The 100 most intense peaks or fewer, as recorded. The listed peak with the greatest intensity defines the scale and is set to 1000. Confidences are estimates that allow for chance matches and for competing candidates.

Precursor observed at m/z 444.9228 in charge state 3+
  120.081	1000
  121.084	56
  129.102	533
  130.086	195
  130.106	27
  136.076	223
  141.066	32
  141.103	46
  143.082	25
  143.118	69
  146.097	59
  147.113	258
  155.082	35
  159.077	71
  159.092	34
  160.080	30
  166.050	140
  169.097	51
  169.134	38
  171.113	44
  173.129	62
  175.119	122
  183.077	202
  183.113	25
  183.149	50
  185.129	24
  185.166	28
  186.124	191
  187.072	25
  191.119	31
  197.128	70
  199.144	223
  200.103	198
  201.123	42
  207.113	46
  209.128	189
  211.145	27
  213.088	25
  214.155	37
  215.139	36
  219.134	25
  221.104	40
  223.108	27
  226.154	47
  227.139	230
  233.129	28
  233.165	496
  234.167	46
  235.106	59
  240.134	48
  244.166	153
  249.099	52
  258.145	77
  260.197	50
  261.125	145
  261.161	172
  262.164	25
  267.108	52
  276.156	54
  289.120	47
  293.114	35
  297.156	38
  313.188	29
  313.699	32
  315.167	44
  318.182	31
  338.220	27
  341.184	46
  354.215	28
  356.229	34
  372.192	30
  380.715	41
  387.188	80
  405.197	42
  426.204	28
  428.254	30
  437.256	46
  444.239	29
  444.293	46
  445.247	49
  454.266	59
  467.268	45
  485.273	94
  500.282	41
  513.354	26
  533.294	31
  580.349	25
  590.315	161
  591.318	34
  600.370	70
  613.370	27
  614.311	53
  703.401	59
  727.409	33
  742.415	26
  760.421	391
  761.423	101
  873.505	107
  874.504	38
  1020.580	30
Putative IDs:
1) AQLFIGLGKEEK (confident)
PTMs: none | Chemical formula: C61H101N15O18 | Calculated mass: 1331.7449 Da | Precursor error: +1.3 ppm | Backbone bonds with an ion: 10 of 11 | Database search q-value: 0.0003 | Stretches of unproven order: A1-Q2
Peak labels: Imm-F 120.081, Imm-F isotope 121.084, y1-H2O 129.102, y1-NH3 130.086, y1-H2O isotope 130.106, y1 147.113, b2-NH3 183.077, b2 200.103, y2-H2O 258.145, y2 276.156, int. GKE-H2O 297.156, b3 313.188, int. GKE 315.167, int. FIG 318.182, int. GLGK 356.229, y7++ 380.715, y3-H2O 387.188, y3 405.197, y8-H2O++ 428.254, y8++ 437.256, y4 533.294, y5 590.315, y5 isotope 591.318, y6 703.401, y7-H2O 742.415, y7 760.421, y7 isotope 761.423, y8 873.505, y8 isotope 874.504, y9 1020.580

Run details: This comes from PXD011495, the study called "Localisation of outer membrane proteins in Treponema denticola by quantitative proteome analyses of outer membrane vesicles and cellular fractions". Organism: Treponema denticola ATCC 35405. The sample: strain: ATCC 35405. The proteins had been digested by trypsin. MS2 spectra: HCD, acquired on Q Exactive.